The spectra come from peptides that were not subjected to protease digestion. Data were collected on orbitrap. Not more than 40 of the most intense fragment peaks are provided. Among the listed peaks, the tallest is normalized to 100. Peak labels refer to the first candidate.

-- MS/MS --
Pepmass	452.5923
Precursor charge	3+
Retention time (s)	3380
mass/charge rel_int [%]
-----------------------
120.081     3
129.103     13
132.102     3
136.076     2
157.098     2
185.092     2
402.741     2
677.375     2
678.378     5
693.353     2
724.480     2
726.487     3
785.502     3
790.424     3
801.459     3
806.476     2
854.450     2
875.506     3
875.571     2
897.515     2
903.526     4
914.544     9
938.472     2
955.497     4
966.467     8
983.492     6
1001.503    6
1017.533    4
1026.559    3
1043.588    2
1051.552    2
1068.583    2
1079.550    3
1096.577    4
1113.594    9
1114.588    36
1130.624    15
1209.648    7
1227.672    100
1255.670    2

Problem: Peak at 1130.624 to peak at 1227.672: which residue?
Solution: With a residue mass of 97.053, proline (P) matches the gap of 97.048.

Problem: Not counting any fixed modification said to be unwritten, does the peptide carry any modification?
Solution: The answer is no.

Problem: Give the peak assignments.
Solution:
  1227.672 y10
  1130.624 y9
  914.544 y7
  1113.594 y9-NH3
  785.502 y6
  1026.559 y8-NH3
  132.102 y1
  1043.588 y8
  157.098 b3 2+
  185.092 internal PS
  897.515 y7-NH3

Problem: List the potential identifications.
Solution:
1. KPSEERVREII (very strong, 99%)

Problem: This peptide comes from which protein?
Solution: Ribonucleoside-diphosphate reductase subunit M2 B (RRM2B, Q7LG56), residues 245 to 255; the same sequence is also encoded elsewhere (other genes: 1).